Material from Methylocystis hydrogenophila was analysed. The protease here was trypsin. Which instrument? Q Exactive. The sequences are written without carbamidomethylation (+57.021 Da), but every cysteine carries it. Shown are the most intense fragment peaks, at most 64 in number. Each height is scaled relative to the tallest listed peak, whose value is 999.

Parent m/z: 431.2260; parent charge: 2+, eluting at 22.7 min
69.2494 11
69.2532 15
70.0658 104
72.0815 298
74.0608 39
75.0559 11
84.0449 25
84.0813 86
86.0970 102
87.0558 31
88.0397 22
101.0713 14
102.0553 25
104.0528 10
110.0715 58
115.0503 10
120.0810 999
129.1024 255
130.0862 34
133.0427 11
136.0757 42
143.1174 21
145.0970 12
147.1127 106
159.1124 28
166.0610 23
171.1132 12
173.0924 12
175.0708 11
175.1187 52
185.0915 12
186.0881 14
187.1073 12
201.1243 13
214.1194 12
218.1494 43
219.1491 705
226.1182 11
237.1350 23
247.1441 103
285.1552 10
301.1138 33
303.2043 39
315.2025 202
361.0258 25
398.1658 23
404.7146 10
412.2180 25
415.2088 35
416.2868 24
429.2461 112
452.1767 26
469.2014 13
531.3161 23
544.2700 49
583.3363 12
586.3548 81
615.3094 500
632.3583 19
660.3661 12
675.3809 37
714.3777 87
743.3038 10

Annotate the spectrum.
147.1127 y1 +K, 218.1494 y2 +A, 315.2025 y3 +P, 429.2461 y4 +N, 544.2700 y5 +D, 615.3094 y6 +A, 714.3777 y7 +V, 247.1441 b2 +FV, 129.1024 y1-H2O, 130.0862 y1-NH3, 201.1243 y2-NH3, 412.2180 y4-NH3, 219.1491 a2, 143.1174 internal-VA-CO, 171.1132 internal-VA, 301.1138 internal-ADN, 398.1658 internal-ADNP, 70.0658 imm P, 72.0815 imm V, 84.0813 imm K-NH3, 87.0558 imm N, 88.0397 imm D, 120.0810 imm F

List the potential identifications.
FVADNPAK [0.99]

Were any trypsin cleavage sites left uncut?
No missed sites.

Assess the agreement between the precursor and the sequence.
From the calculated m/z, 431.2269, an error of -2.1 ppm follows.